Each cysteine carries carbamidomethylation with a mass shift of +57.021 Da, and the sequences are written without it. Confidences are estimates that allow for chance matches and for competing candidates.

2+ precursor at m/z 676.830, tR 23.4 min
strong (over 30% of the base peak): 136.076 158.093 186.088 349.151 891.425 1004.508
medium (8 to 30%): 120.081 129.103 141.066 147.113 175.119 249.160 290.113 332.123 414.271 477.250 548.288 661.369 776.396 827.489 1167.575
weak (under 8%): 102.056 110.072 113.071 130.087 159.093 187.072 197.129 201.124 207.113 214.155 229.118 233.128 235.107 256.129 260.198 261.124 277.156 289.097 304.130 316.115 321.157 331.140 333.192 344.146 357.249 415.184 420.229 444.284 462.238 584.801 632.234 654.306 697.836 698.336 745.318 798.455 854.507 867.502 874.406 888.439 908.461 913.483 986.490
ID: NAYLN(+0.98)DLAGCIK (confidence 99%)
Formula: C58H93N15O20S; Calculated monoisotopic mass: 1351.6442 Da; Intensity explained: 78%; Backbone bonds with an ion: 10 of 11; Protein: Aldehyde dehydrogenase 1A1 (ALDH1A1, P00352); Position in protein: 117-128; Protein's organism: Homo sapiens
Ion assignments: 129.10 -> y1-H2O, 130.09 -> y1-NH3, 136.08 -> imm. Y, 147.11 -> y1, 158.09 -> a2, 186.09 -> b2, 201.12 -> int LN(+0.98)-CO, 207.11 -> int AY-CO, 229.12 -> int LN(+0.98), 235.11 -> int AY, 249.16 -> int YL-CO, 260.20 -> y2, 277.16 -> int YL, 289.10 -> int AGC, 321.16 -> a3, 331.14 -> b3-H2O, 332.12 -> b3-NH3, 344.15 -> int LN(+0.98)D, 349.15 -> b3, 415.18 -> int N(+0.98)DLA, 420.23 -> y3, 462.24 -> b4, 477.25 -> y4, 548.29 -> y5, 661.37 -> y6, 776.40 -> y7, 874.41 -> y8-NH3, 891.43 -> y8, 986.49 -> y9-H2O, 1004.51 -> y9, 1167.58 -> y10

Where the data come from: Taxonomy: Homo sapiens. Experimental condition: run type: fraction series; strain: Hep3B; material: cells; health: hepatocellular carcinoma; method: Q Exactive, data-dependent LC-MS/MS; fraction: fraction 24. Fragment ions were generated by HCD.